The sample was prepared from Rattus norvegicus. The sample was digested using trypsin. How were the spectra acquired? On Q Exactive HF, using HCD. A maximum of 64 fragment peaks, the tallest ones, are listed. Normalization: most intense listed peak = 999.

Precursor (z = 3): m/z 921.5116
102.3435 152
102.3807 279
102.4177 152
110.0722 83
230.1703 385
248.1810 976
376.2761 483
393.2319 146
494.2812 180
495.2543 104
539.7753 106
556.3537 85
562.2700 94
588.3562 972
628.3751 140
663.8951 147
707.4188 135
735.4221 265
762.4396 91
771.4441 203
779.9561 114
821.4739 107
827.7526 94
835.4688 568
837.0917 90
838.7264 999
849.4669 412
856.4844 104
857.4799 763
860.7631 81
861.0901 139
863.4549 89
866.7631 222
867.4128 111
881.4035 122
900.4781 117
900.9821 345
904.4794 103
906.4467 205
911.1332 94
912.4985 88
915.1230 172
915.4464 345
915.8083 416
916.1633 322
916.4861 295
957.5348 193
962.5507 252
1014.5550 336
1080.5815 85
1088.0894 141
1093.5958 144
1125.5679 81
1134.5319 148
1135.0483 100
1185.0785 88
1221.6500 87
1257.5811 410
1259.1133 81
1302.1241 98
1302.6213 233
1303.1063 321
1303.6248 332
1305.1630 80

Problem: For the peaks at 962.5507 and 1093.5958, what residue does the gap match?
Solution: The interval measures 131.0451 and matches methionine (M), residue mass 131.0405.

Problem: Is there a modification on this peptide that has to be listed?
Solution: Yes, it has a TMT 6/10/11-plex tag on the N-terminus, a TMT 6/10/11-plex tag on K2 and a TMT 6/10/11-plex tag on K19.

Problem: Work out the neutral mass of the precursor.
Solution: 2761.513 Da [(m/z − 1.00728) × 3].

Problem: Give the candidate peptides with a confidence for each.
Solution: (tmt)-GK(tmt)PELQGSASQQMLNFPDK(tmt) (confidence 99%)

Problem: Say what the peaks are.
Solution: 230.1703 is cleaved tag, 376.2761 is y1+, 556.3537 is b6++, 588.3562 is y3+, 628.3751 is b8++, 663.8951 is b9++, 707.4188 is b10++, 735.4221 is y4+, 762.4396 is b11-H2O++, 771.4441 is b11++, 835.4688 is b12++, 849.4669 is y5+, 900.9821 is b13++, 957.5348 is b14++, 962.5507 is y6+, 1014.5550 is b15++, 1088.0894 is b16++, 1093.5958 is y7+, 1221.6500 is y8+

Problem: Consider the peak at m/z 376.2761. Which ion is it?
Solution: Peak m/z 376.2761 -> y1+: the last residue (K), charge 1+.

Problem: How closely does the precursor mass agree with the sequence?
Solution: A theoretical m/z of 921.5087 puts the error at +3.2 ppm.

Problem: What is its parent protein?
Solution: SWI/SNF related, matrix associated, actin dependent regulator of chromatin, subfamily c, member 2 (Smarcc2, D4A510), residues 577 to 595.